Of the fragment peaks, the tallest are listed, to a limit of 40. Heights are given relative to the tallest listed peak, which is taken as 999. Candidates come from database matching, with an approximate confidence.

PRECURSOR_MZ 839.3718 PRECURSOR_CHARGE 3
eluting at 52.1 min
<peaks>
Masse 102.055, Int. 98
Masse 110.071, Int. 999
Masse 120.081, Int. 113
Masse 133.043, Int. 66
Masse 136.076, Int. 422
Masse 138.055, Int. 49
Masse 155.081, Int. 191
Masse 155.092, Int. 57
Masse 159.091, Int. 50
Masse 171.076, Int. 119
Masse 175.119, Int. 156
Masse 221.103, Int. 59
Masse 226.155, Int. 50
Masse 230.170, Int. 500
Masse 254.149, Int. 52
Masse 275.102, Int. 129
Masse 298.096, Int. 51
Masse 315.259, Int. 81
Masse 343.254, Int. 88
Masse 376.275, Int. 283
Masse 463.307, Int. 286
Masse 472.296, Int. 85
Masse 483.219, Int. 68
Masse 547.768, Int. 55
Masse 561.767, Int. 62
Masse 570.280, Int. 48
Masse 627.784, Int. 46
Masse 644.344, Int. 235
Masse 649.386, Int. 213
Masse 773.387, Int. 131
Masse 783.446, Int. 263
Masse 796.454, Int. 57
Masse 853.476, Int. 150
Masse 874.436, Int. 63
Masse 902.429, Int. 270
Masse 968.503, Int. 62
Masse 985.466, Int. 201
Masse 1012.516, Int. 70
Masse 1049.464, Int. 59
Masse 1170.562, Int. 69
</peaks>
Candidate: [+229.1629]-IEGDEEM[+15.9949]HC[+57.0215]SDDGFWSK[+229.1629]
Confidence in the match: almost certain
PTMs: a TMT 6/10/11-plex tag on the N-terminus, oxidation on M7, carbamidomethylation on C9 and a TMT 6/10/11-plex tag on K17 | Elemental formula: C101[13C]8H160N24[15N]2O38S2 | Calculated monoisotopic mass: 2515.1037 Da | Cleavages seen: 13 of 16 | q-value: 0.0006 | Source protein: Complement factor H (CFH, P08603) | Neutral mass: 2515.094 Da | Order taken from the database: G3-D4, H8-C9, S10-D11
Peak annotations: {"110.071": "Imm-H", "230.170": "cleaved tag", "463.307": "y2", "376.275": "y1", "902.429": "b6", "644.344": "b4", "649.386": "y3", "985.466": "b7-CH4SO", "853.476": "y5", "773.387": "b5", "120.081": "Imm-F", "102.055": "Imm-E", "343.254": "b1", "472.296": "b2", "315.259": "a1", "1170.562": "y8", "133.043": "Imm-C(cam)", "874.436": "a6", "968.503": "y6", "1049.464": "b7", "796.454": "y4", "298.096": "HC[+57.0215] internal", "159.091": "Imm-W"}

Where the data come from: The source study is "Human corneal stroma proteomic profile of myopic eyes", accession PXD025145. The material is from Homo sapiens. Proteins were subjected to digestion with trypsin. Tandem mass spectra were obtained on Q Exactive by means of HCD fragmentation.